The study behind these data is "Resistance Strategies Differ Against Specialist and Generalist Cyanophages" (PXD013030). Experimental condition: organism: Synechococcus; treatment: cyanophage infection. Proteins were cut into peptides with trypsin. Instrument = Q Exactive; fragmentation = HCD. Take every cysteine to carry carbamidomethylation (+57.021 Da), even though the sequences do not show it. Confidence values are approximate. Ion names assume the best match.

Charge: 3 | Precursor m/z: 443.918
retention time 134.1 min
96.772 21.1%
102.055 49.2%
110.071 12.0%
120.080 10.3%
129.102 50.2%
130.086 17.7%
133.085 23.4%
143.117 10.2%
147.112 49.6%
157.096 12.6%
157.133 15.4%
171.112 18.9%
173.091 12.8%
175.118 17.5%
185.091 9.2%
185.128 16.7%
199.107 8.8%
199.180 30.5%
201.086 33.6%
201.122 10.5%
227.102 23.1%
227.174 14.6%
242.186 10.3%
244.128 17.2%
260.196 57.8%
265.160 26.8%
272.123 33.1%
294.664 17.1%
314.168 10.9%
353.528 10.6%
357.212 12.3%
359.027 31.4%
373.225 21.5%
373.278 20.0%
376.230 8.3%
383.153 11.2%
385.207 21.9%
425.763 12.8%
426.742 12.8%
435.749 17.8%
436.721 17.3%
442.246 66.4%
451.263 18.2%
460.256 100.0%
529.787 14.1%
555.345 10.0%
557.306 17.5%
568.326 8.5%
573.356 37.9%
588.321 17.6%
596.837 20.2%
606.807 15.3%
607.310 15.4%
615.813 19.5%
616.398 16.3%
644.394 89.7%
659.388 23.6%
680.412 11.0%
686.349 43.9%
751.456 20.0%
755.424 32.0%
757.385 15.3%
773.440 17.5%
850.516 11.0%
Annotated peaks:
b4+	460.256
y6+	644.394
b4-H2O+	442.246
y2+	260.196
y1-H2O+	129.102
y1+	147.112
imm(E)	102.055
b6+	686.349
y5+	573.356
EA internal	201.086
AEA internal	272.123
y7-H2O+	755.424
IL-CO internal	199.180
PE internal	227.102
AEAI internal	385.207
b3+	373.225
y3+	373.278
y8++	435.749
y1-NH3+	130.086
y7+	773.440
b5+	557.306
AI internal	185.128
AI-CO internal	157.133
b7+	757.385
IL internal	227.174
y8-H2O++	426.742
EA-CO internal	173.091
SP-CO internal	157.096
EAI internal	314.168
b2+	242.186
y5-H2O+	555.345
SP internal	185.091
PE-CO internal	199.107
First choice: KLMSPEAEAILK
Estimated probability: 0.99
Intensity explained: 66% | Cleavages seen: 9 of 11 | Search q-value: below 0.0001 | Neutral mass: 1328.732 Da | Order taken from the database: K1-L2, E8-A9